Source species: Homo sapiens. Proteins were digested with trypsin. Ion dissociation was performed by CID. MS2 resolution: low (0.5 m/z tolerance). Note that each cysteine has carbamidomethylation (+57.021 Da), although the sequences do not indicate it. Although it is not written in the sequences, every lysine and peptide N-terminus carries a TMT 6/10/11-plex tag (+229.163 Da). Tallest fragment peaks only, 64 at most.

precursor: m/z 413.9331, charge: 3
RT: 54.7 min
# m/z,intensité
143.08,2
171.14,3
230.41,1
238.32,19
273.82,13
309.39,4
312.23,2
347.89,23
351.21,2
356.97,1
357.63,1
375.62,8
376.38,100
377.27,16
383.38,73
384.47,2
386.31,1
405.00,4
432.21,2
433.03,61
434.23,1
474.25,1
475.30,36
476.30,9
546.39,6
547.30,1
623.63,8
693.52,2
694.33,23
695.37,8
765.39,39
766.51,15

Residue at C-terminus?
Residue: lysine (K).

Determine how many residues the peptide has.
The peptide has 7 residues.

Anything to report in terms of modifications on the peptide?
No, there is none to report.

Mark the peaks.
* 376.38 = y1
* 433.03 = b6++
* 765.39 = b5
* 475.30 = y2
* 347.89 = b4++
* 694.33 = b4
* 238.32 = y2++
* 766.51 = b5 isotope
* 273.82 = y3++
* 623.63 = b3
* 695.37 = b4 isotope
* 546.39 = y3
* 309.39 = y4++
* 547.30 = y3 isotope

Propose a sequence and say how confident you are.
FVFAAVK (99%)

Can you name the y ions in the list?
y1, y2, y3 and y4.